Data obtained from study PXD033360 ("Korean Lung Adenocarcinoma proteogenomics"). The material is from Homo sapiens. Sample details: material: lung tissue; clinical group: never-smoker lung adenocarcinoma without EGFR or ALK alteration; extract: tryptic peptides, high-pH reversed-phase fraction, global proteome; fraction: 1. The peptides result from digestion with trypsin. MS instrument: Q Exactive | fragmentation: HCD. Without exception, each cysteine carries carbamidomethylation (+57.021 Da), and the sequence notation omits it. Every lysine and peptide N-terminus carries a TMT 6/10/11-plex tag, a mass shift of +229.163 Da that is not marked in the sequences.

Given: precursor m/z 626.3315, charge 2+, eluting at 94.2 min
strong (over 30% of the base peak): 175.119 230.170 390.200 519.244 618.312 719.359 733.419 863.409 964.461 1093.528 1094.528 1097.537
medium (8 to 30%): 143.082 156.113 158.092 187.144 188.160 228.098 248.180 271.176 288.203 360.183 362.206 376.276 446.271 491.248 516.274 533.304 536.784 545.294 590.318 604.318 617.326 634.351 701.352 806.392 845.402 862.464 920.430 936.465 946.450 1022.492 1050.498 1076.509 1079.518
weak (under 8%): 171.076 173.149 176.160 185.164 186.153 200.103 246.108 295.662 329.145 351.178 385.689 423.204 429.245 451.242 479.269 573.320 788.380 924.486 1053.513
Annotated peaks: 158.092 = y_1-NH3 | 175.119 = y_1 | 228.098 = int(TSG-H2O) | 230.170 = whole tag | 246.108 = int(TSG) | 271.176 = y_2-NH3 | 288.203 = y_2 | 362.206 = a_1 | 390.200 = b_1 | 429.245 = y_4-NH3 | 446.271 = y_4 | 491.248 = a_2 | 516.274 = y_5-NH3 | 519.244 = b_2 | 533.304 = y_5 | 590.318 = a_3 | 617.326 = prec-H2O++ | 618.312 = b_3 | 634.351 = y_6 | 701.352 = b_4-H2O | 719.359 = b_4 | 733.419 = y_7 | 788.380 = b_5-H2O | 806.392 = b_5 | 845.402 = b_6-H2O | 862.464 = y_8 | 863.409 = b_6 | 936.465 = a_7 | 946.450 = b_7-H2O | 964.461 = b_7
ID: CEVTSGTLR [almost certain, 99%]
PTMs: only the fixed ones | Chemical formula: C48[13C]4H91N14[15N]O18S | Protein: von Willebrand factor A domain-containing protein 8 (VWA8, A3KMH1) | Observed mass: 1250.648 Da